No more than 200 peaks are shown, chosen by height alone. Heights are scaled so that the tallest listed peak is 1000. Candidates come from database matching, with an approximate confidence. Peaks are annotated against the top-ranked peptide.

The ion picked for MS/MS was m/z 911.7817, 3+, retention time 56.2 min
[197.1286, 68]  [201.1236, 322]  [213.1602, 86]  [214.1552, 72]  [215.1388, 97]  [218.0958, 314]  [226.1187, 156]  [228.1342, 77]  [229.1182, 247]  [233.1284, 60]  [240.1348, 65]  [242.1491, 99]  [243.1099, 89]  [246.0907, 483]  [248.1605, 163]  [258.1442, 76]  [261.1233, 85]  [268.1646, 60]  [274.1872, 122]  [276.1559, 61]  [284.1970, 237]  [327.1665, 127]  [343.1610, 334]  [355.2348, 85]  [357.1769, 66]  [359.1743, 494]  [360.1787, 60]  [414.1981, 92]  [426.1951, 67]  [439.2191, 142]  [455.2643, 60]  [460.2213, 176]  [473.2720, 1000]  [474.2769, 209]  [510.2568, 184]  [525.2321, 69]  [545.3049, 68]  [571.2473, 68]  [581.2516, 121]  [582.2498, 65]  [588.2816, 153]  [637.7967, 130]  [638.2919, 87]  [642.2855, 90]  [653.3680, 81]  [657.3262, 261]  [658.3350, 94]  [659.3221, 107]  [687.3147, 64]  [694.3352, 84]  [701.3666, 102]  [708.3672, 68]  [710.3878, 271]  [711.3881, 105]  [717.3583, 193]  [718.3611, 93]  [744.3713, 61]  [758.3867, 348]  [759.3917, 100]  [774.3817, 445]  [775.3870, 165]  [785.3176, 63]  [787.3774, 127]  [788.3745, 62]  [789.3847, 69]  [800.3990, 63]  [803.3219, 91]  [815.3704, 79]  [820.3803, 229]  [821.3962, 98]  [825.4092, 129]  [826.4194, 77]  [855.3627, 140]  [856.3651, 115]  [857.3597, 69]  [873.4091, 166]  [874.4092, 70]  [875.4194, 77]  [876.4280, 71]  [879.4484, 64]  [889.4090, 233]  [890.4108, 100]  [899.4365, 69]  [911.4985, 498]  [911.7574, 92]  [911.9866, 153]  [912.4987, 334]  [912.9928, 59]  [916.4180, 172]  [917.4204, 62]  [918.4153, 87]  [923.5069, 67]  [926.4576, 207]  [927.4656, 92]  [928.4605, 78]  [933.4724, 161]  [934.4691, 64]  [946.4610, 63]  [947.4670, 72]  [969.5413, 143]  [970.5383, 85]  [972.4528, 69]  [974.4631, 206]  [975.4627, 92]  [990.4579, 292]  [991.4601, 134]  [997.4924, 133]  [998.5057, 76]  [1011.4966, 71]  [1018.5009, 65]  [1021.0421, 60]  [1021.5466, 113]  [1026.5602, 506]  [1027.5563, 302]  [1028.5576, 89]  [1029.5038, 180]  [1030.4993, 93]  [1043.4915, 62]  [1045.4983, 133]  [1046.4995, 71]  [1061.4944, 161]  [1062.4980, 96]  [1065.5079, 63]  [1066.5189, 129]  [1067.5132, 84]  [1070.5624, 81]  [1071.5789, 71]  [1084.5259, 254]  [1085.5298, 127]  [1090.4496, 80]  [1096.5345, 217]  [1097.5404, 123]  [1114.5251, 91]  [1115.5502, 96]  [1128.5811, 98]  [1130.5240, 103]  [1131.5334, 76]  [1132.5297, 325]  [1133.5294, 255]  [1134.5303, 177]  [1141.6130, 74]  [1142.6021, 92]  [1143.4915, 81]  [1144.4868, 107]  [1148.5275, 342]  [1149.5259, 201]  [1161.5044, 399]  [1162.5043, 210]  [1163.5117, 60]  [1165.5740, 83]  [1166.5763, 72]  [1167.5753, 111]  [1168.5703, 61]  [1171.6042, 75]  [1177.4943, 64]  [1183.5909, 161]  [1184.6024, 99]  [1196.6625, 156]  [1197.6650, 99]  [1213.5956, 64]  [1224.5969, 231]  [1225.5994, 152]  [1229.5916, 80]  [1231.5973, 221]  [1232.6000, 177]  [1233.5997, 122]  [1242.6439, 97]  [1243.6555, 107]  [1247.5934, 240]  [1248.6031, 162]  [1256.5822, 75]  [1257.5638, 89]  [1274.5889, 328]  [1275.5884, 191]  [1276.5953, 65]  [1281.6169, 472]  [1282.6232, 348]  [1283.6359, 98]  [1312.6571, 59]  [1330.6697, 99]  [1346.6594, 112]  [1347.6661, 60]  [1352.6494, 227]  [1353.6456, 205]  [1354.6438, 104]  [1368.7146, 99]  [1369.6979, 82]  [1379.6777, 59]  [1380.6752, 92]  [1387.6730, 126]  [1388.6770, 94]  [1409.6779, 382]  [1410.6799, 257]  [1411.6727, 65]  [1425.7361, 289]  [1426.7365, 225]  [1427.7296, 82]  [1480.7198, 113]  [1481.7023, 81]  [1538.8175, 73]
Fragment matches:
218.0958 → a2
228.1342 → y4-H2O(2+)
240.1348 → internal-VSA-H2O
242.1491 → internal-GAI
246.0907 → b2
248.1605 → y2
258.1442 → internal-VSA
327.1665 → internal-PQT
355.2348 → internal-GAIL
357.1769 → internal-DGAI
359.1743 → b3
360.1787 → b3 iso1
455.2643 → y4-H2O
460.2213 → b4
473.2720 → y4
474.2769 → y4 iso1
588.2816 → b6
642.2855 → b7-NH3
659.3221 → b7
710.3878 → y7-CH4SO
711.3881 → y7-CH4SO iso1
717.3583 → y6
718.3611 → y6 iso1
774.3817 → y7
775.3870 → y7 iso1
787.3774 → b8
788.3745 → b8 iso1
825.4092 → y8-CH4SO
826.4194 → y8-CH4SO iso1
889.4090 → y8
890.4108 → y8 iso1
918.4153 → b9
926.4576 → y9-CH4SO
927.4656 → y9-CH4SO iso1
972.4528 → y9-H2O
990.4579 → y9
991.4601 → y9 iso1
997.4924 → y10-CH4SO
1029.5038 → y20-NH3(2+)
1043.4915 → y10-H2O
1061.4944 → y10
1062.4980 → y10 iso1
1084.5259 → y11-CH4SO
1085.5298 → y11-CH4SO iso1
1130.5240 → y11-H2O
1131.5334 → y11-H2O iso1
1143.4915 → b12-H2O
1144.4868 → b12-NH3
1148.5275 → y11
1149.5259 → y11 iso1
1161.5044 → b12
1162.5043 → b12 iso1
1163.5117 → b12 iso2
1183.5909 → y12-CH4SO
1184.6024 → y12-CH4SO iso1
1229.5916 → y12-H2O
1247.5934 → y12
1248.6031 → y12 iso1
1256.5822 → b13-H2O
1257.5638 → b13-NH3
1274.5889 → b13
1275.5884 → b13 iso1
1276.5953 → b13 iso2
1346.6594 → y13
1347.6661 → y13 iso1
1387.6730 → b14
1388.6770 → b14 iso1
First choice: NMITGAAQMDGAILVVSATDGPM[Oxidation]PQTK
Conf.: very strong
PTMs: oxidation on M23
Formula: C114H193N31O40S3
Backbone bonds with an ion: 19 of 26
Source protein: Elongation factor Tu (tuf, Q0RRS3)
Location: 93-119
Likely interfering peptide: AALDAFVDAASAGVDGDVR/2 at m/z 910.45, with y2 274.1872, y9 875.4194, y10 946.4610, y12 1132.5297, y13 1231.5973

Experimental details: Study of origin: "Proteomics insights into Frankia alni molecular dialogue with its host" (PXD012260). The sample was obtained from Frankia alni ACN14a. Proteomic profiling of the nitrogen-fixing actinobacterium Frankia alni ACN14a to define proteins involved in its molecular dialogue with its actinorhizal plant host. Cleaved with trypsin. Spectra from Q Exactive.